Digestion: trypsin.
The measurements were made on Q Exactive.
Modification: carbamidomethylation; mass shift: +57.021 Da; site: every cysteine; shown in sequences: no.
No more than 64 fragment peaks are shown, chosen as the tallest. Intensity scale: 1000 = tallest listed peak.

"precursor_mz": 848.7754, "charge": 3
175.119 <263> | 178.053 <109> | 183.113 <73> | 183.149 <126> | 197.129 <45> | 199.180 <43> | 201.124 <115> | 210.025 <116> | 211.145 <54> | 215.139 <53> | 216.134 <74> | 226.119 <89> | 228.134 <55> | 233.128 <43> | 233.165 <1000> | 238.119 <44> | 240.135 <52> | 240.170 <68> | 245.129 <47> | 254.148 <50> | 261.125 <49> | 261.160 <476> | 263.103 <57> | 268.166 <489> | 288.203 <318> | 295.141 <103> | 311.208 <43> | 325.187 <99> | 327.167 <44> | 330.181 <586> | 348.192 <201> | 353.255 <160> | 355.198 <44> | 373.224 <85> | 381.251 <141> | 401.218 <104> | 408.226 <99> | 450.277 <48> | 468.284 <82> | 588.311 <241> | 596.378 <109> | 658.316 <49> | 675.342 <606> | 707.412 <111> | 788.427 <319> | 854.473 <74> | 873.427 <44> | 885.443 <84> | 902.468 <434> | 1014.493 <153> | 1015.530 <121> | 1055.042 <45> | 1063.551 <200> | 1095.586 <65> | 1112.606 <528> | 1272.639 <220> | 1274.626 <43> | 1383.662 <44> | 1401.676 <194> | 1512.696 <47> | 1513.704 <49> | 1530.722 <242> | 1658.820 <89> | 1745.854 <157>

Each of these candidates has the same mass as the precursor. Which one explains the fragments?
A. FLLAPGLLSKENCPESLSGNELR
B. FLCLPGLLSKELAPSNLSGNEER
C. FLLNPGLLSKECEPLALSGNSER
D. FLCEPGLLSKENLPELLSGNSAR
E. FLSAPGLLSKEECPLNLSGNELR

FLSAPGLLSKEECPLNLSGNELR, labeled E. Matched b and y ion counts: 6 for A, 2 for B, 2 for C, 3 for D and 16 for E.

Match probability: 0.99
Labelled peaks: 233.165 a2; 675.342 y6; 330.181 b3-H2O; 1112.606 y10; 268.166 PGL internal; 261.160 b2; 902.468 y8; 788.427 y7; 288.203 y2; 175.119 y1; 1530.722 y13; 588.311 y5; 1272.639 y11; 348.192 b3; 1063.551 y19(2+); 1401.676 y12; 1745.854 y15; 381.251 PGLL internal; 183.149 PL-CO internal; 201.124 LS internal; 596.378 PGLLSK internal; 401.218 b4-H2O; 325.187 PLN internal; 226.119 APG internal; 1658.820 y14; 885.443 y8-NH3; 468.284 PGLLS internal; 216.134 SK internal; 183.113 LS-H2O internal; 1095.586 y10-NH3; 228.134 LN internal; 211.145 PL internal; 658.316 y6-NH3; 1513.704 y13-NH3; 1055.042 y19-NH3(2+); 873.427 y15(2+); 1383.662 y12-H2O